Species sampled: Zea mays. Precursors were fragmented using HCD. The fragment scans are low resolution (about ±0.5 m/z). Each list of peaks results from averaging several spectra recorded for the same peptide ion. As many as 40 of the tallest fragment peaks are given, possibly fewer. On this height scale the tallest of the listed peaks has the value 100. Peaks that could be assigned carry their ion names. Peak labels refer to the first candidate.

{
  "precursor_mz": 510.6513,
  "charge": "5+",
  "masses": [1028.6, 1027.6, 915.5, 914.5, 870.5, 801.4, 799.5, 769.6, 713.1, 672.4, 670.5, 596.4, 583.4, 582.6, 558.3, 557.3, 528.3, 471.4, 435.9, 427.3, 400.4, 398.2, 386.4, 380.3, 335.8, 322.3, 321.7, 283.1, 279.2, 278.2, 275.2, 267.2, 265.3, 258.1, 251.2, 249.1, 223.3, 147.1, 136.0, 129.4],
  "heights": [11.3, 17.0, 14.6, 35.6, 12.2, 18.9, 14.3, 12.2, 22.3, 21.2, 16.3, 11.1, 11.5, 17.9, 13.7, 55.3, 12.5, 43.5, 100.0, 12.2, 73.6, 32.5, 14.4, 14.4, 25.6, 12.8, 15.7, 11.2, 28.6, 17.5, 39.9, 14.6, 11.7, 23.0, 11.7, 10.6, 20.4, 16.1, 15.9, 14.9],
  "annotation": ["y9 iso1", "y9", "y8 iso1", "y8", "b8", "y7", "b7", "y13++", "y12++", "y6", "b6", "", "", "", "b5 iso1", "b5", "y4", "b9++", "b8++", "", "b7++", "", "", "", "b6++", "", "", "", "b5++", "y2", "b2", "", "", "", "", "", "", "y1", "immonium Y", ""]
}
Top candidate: HHPGQIEAAAIMEHILEGSSYMK
Confidence: very strong
Mods: none; Intensity explained: 71%; Bond coverage: 15 of 22; Residues whose order the peaks leave open: P3-Q5, M12-H14, G18-S19, S20-Y21